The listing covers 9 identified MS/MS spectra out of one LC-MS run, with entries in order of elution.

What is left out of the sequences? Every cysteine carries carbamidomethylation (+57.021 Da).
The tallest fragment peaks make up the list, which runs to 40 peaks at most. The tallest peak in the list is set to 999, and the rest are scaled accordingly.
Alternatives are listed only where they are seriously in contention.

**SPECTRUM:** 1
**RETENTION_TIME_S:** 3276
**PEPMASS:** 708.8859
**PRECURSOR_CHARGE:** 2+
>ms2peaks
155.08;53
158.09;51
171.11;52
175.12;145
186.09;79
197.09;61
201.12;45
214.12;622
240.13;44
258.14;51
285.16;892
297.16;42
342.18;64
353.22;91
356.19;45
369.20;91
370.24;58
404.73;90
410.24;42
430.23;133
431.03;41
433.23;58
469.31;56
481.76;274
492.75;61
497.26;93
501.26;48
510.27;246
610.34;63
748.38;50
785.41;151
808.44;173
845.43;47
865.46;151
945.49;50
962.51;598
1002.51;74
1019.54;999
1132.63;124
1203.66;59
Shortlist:
- VNAIGPGPTLQGHR: 0.99
Error: -4.3 ppm
Intensity explained: 84%
Backbone bonds with an ion: 10 of 13
Protein's organism: Ruegeria pomeroyi
Peak assignments: int GP = 155.08; y1-NH3 = 158.09; int IG = 171.11; y1 = 175.12; int NA = 186.09; b2-NH3 = 197.09; b2 = 214.12; b3 = 285.16; int NAIG = 356.19; y3 = 369.20; y7(2+) = 404.73; y8(2+) = 433.23; y9(2+) = 481.76; y4 = 497.26; y10-H2O(2+) = 501.26; y10(2+) = 510.27; y5 = 610.34; y7 = 808.44; y8 = 865.46; y9-NH3 = 945.49; y9 = 962.51; y10-NH3 = 1002.51; y10 = 1019.54; y11 = 1132.63; y12 = 1203.66

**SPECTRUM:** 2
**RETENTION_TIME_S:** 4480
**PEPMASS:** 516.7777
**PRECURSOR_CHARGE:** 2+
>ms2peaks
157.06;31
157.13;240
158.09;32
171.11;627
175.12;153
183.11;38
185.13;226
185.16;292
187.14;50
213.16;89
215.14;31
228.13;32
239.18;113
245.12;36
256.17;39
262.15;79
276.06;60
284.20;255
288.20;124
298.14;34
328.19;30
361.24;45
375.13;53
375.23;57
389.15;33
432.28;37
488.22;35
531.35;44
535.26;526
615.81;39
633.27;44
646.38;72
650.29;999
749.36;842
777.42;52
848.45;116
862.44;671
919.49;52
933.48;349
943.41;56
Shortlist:
- VALVDCLSR: 0.99
Error: -2.4 ppm
Intensity explained: 85%
Backbone bonds with an ion: 8 of 8
Protein's organism: Ruegeria pomeroyi
Peak assignments: int AL-CO = 157.13; y1-NH3 = 158.09; b2 = 171.11; y1 = 175.12; int AL = 185.13; int LV-CO = 185.16; int LV = 213.16; y2-NH3 = 245.12; y2 = 262.15; int DC = 276.06; b3 = 284.20; int LVD = 328.19; int VDC = 375.13; y3 = 375.23; int DCL = 389.15; int LVDC = 488.22; y4 = 535.26; y5-NH3 = 633.27; y5 = 650.29; y6 = 749.36; y7 = 862.44; y8 = 933.48

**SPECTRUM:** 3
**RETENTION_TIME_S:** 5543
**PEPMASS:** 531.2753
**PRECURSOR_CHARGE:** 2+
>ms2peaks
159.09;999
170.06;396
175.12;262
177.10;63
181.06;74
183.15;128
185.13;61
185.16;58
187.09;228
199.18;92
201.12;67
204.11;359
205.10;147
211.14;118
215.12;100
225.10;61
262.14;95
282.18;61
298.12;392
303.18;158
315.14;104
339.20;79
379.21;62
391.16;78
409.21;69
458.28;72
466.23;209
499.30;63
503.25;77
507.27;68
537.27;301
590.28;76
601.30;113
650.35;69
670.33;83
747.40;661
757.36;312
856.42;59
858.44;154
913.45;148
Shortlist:
- WQPLAGFDK: 0.99
Error: +1.8 ppm
Intensity explained: 59%
Backbone bonds with an ion: 6 of 8
Protein's organism: Ruegeria pomeroyi
Peak assignments: imm W = 159.09; int GF-CO = 177.10; int PL-CO = 183.15; int LA = 185.13; int GF = 205.10; int PL = 211.14; y4-NH3(2+) = 225.10; y2 = 262.14; int PLA = 282.18; b2-NH3 = 298.12; b2 = 315.14; int QPL = 339.20; int AGFD = 391.16; y3 = 409.21; y4 = 466.23; b4-H2O = 507.27; y5 = 537.27; int PLAGFD = 601.30; y6 = 650.35; y7 = 747.40; y8-NH3 = 858.44

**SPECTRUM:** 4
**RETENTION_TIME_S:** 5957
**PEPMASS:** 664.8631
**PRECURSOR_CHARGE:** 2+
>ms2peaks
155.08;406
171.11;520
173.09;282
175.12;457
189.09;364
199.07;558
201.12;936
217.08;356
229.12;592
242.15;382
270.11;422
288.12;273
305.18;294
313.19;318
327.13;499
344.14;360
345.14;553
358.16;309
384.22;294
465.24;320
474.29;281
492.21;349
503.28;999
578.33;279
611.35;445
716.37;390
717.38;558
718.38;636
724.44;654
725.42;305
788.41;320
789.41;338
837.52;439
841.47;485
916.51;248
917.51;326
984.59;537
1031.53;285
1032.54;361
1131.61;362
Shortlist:
- DTQFILHDVLK: 0.99
Error: -1.5 ppm
Intensity explained: 35%
Backbone bonds with an ion: 6 of 10
Protein's organism: Ruegeria pomeroyi
Peak assignments: a2 = 189.09; b2-H2O = 199.07; b2 = 217.08; b3-H2O = 327.13; b3 = 345.14; int LHDV = 465.24; y4 = 474.29; b4 = 492.21; y5 = 611.35; b6 = 718.38; y6 = 724.44; y7 = 837.52; y8 = 984.59

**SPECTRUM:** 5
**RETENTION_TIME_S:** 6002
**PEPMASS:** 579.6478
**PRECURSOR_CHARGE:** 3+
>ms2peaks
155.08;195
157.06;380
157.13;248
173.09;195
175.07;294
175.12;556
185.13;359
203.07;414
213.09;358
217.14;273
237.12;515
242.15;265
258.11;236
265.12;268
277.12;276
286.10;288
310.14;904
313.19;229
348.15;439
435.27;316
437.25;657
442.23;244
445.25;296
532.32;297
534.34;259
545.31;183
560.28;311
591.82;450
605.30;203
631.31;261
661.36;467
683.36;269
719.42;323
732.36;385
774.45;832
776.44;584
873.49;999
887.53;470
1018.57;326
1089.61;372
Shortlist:
- IALGAEPPDPGGQVLFR: 0.99
Error: -2.4 ppm
Intensity explained: 42%
Backbone bonds with an ion: 8 of 16
Protein's organism: Ruegeria pomeroyi
Peak assignments: a2 = 157.13; y1 = 175.12; b2 = 185.13; int ALG = 242.15; int GAE = 258.11; int PPD = 310.14; int ALGA = 313.19; y3 = 435.27; y8(2+) = 437.25; y4 = 534.34; y11(2+) = 591.82; y6 = 719.42; y7 = 776.44; y8 = 873.49
Probably co-isolated: SDTAFEAMILETQRK/3 at m/z 580.63, with b2 = 203.07; y4 = 532.32; y5 = 661.36; y6 = 774.45; y7 = 887.53; y8 = 1018.57; y9 = 1089.61

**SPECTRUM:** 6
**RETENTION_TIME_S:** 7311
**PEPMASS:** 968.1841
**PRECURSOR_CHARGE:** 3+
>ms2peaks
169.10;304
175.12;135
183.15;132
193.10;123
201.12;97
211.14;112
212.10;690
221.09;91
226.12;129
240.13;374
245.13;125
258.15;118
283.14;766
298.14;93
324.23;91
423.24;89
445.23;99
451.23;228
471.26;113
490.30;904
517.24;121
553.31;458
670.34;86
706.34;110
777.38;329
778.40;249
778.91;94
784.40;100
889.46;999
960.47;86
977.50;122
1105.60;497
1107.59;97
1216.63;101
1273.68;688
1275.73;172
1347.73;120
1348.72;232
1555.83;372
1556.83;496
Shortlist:
- GYEDKLASLGVTLPNAPAPAANYVPFVK: 0.90
Error: +1.0 ppm
Intensity explained: 76%
Backbone bonds with an ion: 8 of 27
Protein's organism: Ruegeria pomeroyi
Peak assignments: int AP = 169.10; int LP-CO = 183.15; a2 = 193.10; int SL = 201.12; int LP = 211.14; int PN = 212.10; b2 = 221.09; int APA = 240.13; int PF = 245.13; int SLG = 258.15; int PNA = 283.14; int PNAPA = 451.23; y4 = 490.30; int PAANY = 517.24; y10(2+) = 553.31; b6 = 706.34; b7 = 777.38; y15(2+) = 778.40; b9-NH3 = 960.47; b9 = 977.50; y10 = 1105.60; b12-H2O = 1216.63; y12 = 1273.68; b13 = 1347.73; y15 = 1555.83; y15 iso1 = 1556.83

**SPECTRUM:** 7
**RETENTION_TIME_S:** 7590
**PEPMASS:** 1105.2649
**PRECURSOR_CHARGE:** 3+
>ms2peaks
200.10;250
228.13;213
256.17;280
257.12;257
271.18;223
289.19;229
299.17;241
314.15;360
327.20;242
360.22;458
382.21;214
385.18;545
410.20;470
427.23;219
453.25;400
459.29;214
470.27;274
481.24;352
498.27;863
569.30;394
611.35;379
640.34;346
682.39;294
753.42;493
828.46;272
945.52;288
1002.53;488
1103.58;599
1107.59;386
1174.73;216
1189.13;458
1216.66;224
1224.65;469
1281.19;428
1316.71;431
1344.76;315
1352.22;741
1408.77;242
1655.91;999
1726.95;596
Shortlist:
- IGGAQAIAALAYGTDTIAPVDKITGPGNAFVAAAK: 0.99
Error: +0.3 ppm
Intensity explained: 85%
Backbone bonds with an ion: 19 of 34
Protein's organism: Ruegeria pomeroyi
Peak assignments: int AQ = 200.10; b3 = 228.13; int AIA = 256.17; int GAQ = 257.12; y3-H2O = 271.18; y3 = 289.19; b4 = 299.17; int GGAQ = 314.15; int AIAA = 327.20; y4 = 360.22; b5-NH3 = 410.20; b5 = 427.23; y5 = 459.29; a6 = 470.27; b6-NH3 = 481.24; b6 = 498.27; b7 = 611.35; b8 = 682.39; b9 = 753.42; y17(2+) = 828.46; y10 = 945.52; y11 = 1002.53; y12 = 1103.58; y23(2+) = 1107.59; y24(2+) = 1189.13; y25(2+) = 1224.65; y26(2+) = 1281.19; y27(2+) = 1316.71; y14 = 1344.76; y28(2+) = 1352.22; y29(2+) = 1408.77; y17 = 1655.91; y18 = 1726.95

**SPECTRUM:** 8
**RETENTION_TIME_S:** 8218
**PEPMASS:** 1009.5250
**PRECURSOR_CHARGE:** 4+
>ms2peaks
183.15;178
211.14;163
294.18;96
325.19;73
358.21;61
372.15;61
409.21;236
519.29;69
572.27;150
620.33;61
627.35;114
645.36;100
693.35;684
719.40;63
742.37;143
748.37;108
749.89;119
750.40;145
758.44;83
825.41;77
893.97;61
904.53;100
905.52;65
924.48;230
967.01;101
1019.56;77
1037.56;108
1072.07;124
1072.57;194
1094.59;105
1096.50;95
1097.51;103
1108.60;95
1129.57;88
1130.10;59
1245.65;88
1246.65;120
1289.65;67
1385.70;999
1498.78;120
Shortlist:
- GLPPVDYPVGVIAGDQSLNPIFSSIIPGPDDGKVSVASTR: 0.90
Error: -7.2 ppm
Intensity explained: 72%
Backbone bonds with an ion: 10 of 39
Protein's organism: Ruegeria pomeroyi
Peak assignments: int LP-CO = 183.15; int LP = 211.14; int PPV = 294.18; int LNP = 325.19; int PIF = 358.21; int AGDQ = 372.15; int PPVD = 409.21; int PPVDY = 572.27; y6 = 620.33; int PIFSSI = 645.36; y14(2+) = 693.35; y7 = 719.40; b7 = 742.37; y15(2+) = 749.89; y15(2+) iso1 = 750.40; y9 = 904.53; y19(2+) = 967.01; y10 = 1019.56; y21(2+) = 1072.07; y21(2+) iso1 = 1072.57; b11 = 1094.59; y14 = 1385.70; y15 = 1498.78

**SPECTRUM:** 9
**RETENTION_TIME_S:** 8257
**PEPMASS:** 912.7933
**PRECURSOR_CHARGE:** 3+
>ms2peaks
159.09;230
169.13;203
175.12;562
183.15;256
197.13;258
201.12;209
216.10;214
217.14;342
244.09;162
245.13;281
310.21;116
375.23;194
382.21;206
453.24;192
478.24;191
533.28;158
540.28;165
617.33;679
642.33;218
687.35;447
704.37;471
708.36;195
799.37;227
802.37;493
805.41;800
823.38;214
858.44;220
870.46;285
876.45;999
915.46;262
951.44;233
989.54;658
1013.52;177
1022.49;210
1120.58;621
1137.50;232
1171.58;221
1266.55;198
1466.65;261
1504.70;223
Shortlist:
- GGTLAASFPVLMDDQIMLATSGGQSIR: 0.90
Error: -1.5 ppm
Intensity explained: 61%
Backbone bonds with an ion: 9 of 26
Protein's organism: Ruegeria pomeroyi
Peak assignments: int PV-CO = 169.13; y1 = 175.12; int PV = 197.13; int SI = 201.12; b3 = 216.10; int DQ = 244.09; int FP = 245.13; int PVL = 310.21; y3 = 375.23; b5-H2O = 382.21; b6-H2O = 453.24; b7-H2O = 540.28; y6 = 617.33; b8-H2O = 687.35; y7 = 704.37; y8 = 805.41; y9-H2O = 858.44; y9 = 876.45; y10 = 989.54; y11 = 1120.58

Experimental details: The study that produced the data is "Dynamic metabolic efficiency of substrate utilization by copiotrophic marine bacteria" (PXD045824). The study covers Alteromonas macleodii and Ruegeria pomeroyi DSS-3. Conditions of this sample: strain: DSS-3; material: cells; medium: acetate. Digest: trypsin. Run on Orbitrap Fusion.